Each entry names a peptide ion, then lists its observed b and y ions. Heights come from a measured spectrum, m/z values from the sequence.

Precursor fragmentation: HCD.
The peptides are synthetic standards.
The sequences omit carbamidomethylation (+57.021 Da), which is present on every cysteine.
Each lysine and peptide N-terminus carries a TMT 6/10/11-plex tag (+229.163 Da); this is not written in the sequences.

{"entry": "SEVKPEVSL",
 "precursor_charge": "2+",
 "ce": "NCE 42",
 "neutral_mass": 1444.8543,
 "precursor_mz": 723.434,
 "ions": [[132.10,2.0,"y1+"],[219.13,8.0,"y2+"],[317.20,21.0,"b1+"],[318.20,3.0,"y3+"],[446.24,68.0,"b2+"],[447.24,8.0,"y4+"],[451.28,3.0,"y6++"],[451.79,47.0,"b4++"],[500.32,5.0,"b5++"],[500.82,2.0,"y7++"],[544.30,11.0,"y5+"],[545.31,45.0,"b3+"],[564.84,100.0,"b6++"],[565.34,35.0,"y8++"],[614.37,17.0,"b7++"],[657.89,10.0,"b8++"],[901.56,11.0,"y6+"],[902.57,8.0,"b4+"],[1000.62,3.0,"y7+"],[1128.67,2.0,"b6+"],[1129.67,3.0,"y8+"]]}

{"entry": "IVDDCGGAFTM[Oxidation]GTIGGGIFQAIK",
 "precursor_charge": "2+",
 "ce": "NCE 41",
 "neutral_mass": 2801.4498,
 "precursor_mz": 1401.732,
 "ions": [[343.25,89.0,"b1+"],[376.28,100.0,"y1+"],[442.32,36.0,"b2+"],[489.36,48.0,"y2+"],[557.35,88.0,"b3+"],[560.40,39.0,"y3+"],[672.38,94.0,"b4+"],[688.46,25.0,"y4+"],[832.41,23.0,"b5+"],[835.52,34.0,"y5+"],[889.43,27.0,"b6+"],[946.45,66.0,"b7+"],[1005.63,14.0,"y7+"],[1017.49,79.0,"b8+"],[1062.65,11.0,"y8+"],[1119.67,33.0,"y9+"],[1164.56,37.0,"b9+"],[1232.76,15.0,"y10+"],[1265.60,16.0,"b10+"]]}

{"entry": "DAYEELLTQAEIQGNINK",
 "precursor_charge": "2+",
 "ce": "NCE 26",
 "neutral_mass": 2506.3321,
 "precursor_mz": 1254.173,
 "ions": [[345.20,33.3,"b1+"],[376.28,33.3,"y1+"],[490.32,33.3,"y2+"],[708.34,33.3,"b4+"],[774.47,66.7,"y5+"],[837.38,66.7,"b5+"],[902.53,66.7,"y6+"],[950.47,66.7,"b6+"],[1015.61,66.7,"y7+"],[1063.55,100.0,"b7+"],[1144.65,33.3,"y8+"],[1164.60,66.7,"b8+"],[1215.69,66.7,"y9+"],[1343.75,33.3,"y10+"],[1444.80,33.3,"y11+"]]}

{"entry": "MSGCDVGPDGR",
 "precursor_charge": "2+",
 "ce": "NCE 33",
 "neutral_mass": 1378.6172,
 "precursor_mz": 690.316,
 "ions": [[175.12,5.0,"y1+"],[232.14,100.0,"y2+"],[361.21,15.0,"b1+"],[444.22,2.0,"y4+"],[448.24,6.0,"b2+"],[501.24,6.0,"y5+"],[505.26,3.0,"b3+"],[600.31,61.0,"y6+"],[665.29,3.0,"b4+"],[715.34,2.0,"y7+"],[780.32,72.0,"b5+"],[875.37,1.0,"y8+"],[879.39,15.0,"b6+"],[932.39,4.0,"y9+"],[936.41,13.0,"b7+"],[1019.42,11.0,"y10+"],[1148.49,37.0,"b9+"],[1205.51,2.0,"b10+"]]}

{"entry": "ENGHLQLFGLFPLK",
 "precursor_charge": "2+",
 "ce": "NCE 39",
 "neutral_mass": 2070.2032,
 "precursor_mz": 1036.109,
 "ions": [[359.21,13.0,"b1+"],[376.28,48.0,"y1+"],[473.26,12.0,"b2+"],[489.36,6.0,"y2+"],[511.29,6.0,"b7++"],[530.28,16.0,"b3+"],[584.82,4.0,"b8++"],[586.41,100.0,"y3+"],[613.33,11.0,"b9++"],[667.34,55.0,"b4+"],[733.48,32.0,"y4+"],[780.42,30.0,"b5+"],[846.57,2.0,"y5+"],[903.59,13.0,"y6+"],[908.48,45.0,"b6+"],[1021.56,17.0,"b7+"],[1050.65,14.0,"y7+"],[1163.74,6.0,"y8+"],[1168.63,11.0,"b8+"],[1225.65,13.0,"b9+"],[1291.80,5.0,"y9+"],[1338.74,11.0,"b10+"],[1404.88,2.0,"y10+"],[1485.81,8.0,"b11+"]]}

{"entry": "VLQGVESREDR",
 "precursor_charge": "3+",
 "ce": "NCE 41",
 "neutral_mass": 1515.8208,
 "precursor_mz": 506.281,
 "ions": [[175.12,100.0,"y1+"],[290.15,26.0,"y2+"],[329.24,40.0,"b1+"],[331.66,47.0,"y5++"],[419.19,12.0,"y3+"],[442.32,38.0,"b2+"],[474.23,9.0,"y8++"],[538.26,6.0,"y9++"],[549.83,4.0,"b8++"],[594.80,21.0,"y10++"],[614.35,4.0,"b9++"],[627.40,50.0,"b4+"],[671.86,17.0,"b10++"],[726.47,9.0,"b5+"],[791.36,5.0,"y6+"],[855.51,9.0,"b6+"],[947.45,4.0,"y8+"],[1188.60,3.0,"y10+"]]}

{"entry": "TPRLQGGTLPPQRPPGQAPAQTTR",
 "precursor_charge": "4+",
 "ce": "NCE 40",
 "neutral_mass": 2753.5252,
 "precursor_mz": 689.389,
 "ions": [[175.12,41.0,"y1+"],[276.17,5.0,"y2+"],[292.69,13.0,"b3++"],[331.22,21.0,"b1+"],[337.19,6.0,"y6++"],[349.23,2.0,"b4++"],[377.21,5.0,"y3+"],[413.26,4.0,"b5++"],[441.77,3.0,"b6++"],[465.24,2.0,"y9++"],[470.28,3.0,"b7++"],[502.27,3.0,"y14+++"],[505.27,5.0,"y4+"],[513.77,7.0,"y10++"],[520.81,39.0,"b8++"],[534.62,12.0,"y15+++"],[544.66,18.0,"b13+++"],[562.30,35.0,"y11++"],[576.31,5.0,"y5+"],[577.35,94.0,"b9++"],[584.37,2.0,"b3+"],[625.87,15.0,"b10++"],[628.37,5.0,"b16+++"],[640.35,6.0,"y12++"],[671.05,18.0,"b17+++"],[673.36,33.0,"y6+"],[694.73,25.0,"b18+++"],[697.46,3.0,"b4+"],[704.38,3.0,"y13++"],[727.08,4.0,"b19+++"],[738.43,15.0,"b12++"],[744.40,20.0,"y7+"],[750.76,16.0,"b20+++"],[752.90,44.0,"y14++"],[793.45,22.0,"b21+++"],[801.43,100.0,"y15++"],[808.78,9.0,"y23+++"],[816.48,3.0,"b13++"],[827.13,4.0,"b22+++"],[857.97,12.0,"y16++"],[860.81,7.0,"b23+++"],[872.46,5.0,"y8+"],[908.49,8.0,"y17++"],[929.48,20.0,"y9+"],[937.01,6.0,"y18++"],[965.52,23.0,"y19++"],[1006.07,6.0,"b17++"],[1026.53,30.0,"y10+"],[1029.55,7.0,"y20++"],[1040.60,14.0,"b8+"],[1041.59,9.0,"b18++"],[1086.09,6.0,"y21++"],[1123.59,90.0,"y11+"],[1153.69,22.0,"b9+"]]}

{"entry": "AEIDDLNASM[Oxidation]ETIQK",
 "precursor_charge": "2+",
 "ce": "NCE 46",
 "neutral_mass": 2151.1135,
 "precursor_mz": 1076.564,
 "ions": [[301.21,32.0,"b1+"],[376.28,23.0,"y1+"],[430.25,63.0,"b2+"],[504.33,21.0,"y2+"],[543.33,12.0,"b3+"],[617.42,12.0,"y3+"],[658.36,41.0,"b4+"],[718.47,6.0,"y4+"],[773.39,100.0,"b5+"],[847.51,4.0,"y5+"],[886.47,20.0,"b6+"],[1000.51,21.0,"b7+"],[1071.55,9.0,"b8+"],[1158.58,3.0,"b9+"]]}

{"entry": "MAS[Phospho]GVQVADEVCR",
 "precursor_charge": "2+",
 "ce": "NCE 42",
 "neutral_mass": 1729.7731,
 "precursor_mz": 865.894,
 "ions": [[175.12,65.0,"y1+"],[335.15,14.0,"y2+"],[361.21,66.0,"b1+"],[432.25,31.0,"b2+"],[434.22,36.0,"y3+"],[563.26,100.0,"y4+"],[678.29,11.0,"y5+"],[749.32,13.0,"y6+"],[848.39,11.0,"y7+"],[976.45,5.0,"y8+"],[1132.54,13.0,"y10+"]]}

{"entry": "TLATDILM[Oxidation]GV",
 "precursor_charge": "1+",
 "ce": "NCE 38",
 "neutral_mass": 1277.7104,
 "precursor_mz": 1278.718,
 "ions": [[322.14,1.0,"y3+"],[331.22,22.0,"b1+"],[444.30,23.0,"b2+"],[515.34,22.0,"b3+"],[616.39,9.0,"b4+"],[731.41,100.0,"b5+"],[844.50,23.0,"b6+"],[957.58,10.0,"b7+"]]}